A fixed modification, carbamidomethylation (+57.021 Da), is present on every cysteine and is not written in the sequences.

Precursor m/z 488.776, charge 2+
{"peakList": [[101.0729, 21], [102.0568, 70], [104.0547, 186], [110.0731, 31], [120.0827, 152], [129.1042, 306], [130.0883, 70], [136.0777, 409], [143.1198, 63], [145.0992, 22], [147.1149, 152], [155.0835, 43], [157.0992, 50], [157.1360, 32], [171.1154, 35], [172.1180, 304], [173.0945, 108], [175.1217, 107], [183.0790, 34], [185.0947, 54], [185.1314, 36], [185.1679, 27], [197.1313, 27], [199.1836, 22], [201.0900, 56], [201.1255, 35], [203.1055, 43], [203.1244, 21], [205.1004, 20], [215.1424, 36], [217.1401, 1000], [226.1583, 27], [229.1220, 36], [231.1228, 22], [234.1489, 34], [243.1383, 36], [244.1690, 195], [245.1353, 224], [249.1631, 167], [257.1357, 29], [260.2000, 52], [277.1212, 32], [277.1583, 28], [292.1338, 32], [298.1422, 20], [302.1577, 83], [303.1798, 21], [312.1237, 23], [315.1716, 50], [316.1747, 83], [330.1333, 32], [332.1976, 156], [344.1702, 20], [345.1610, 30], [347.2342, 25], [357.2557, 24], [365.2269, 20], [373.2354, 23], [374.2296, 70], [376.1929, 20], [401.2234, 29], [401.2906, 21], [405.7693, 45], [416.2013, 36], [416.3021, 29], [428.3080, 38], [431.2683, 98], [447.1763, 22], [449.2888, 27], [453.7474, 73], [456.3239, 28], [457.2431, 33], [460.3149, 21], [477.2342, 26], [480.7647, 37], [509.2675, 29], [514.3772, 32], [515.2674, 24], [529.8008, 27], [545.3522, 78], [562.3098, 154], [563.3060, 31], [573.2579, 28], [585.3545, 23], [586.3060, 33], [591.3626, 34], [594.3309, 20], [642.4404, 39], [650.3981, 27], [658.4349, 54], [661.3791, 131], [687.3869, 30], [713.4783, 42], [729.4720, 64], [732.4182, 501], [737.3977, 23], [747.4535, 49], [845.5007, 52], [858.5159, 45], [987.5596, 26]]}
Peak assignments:
- imm(M), 104.0547
- y1-H2O, 129.1042
- y1-NH3, 130.0883
- y1, 147.1149
- y2-NH3, 201.1255
- a2, 217.1401
- b2, 245.1353
- int(AVM), 302.1577
- y3-NH3, 315.1716
- b3, 316.1747
- y3, 332.1976
- int(MVN), 345.1610
- int(MVNA), 416.2013
- y4, 431.2683
- y5, 562.3098
- y6, 661.3791
- y7, 732.4182
- y8, 845.5007
Proposed peptide: MIAVMVNAK (prob. 99%)
Mods: none
Share of listed intensity explained: 46%
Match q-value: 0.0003
From protein: Isopentenyl-diphosphate delta-isomerase (fni, A0A291KEN9)
Position in protein: 316-324
Order not shown by the fragments: N7-A8

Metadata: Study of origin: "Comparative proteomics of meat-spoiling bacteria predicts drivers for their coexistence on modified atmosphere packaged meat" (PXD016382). The sample was digested using trypsin. MS2 spectra: HCD, acquired on Q Exactive HF-X.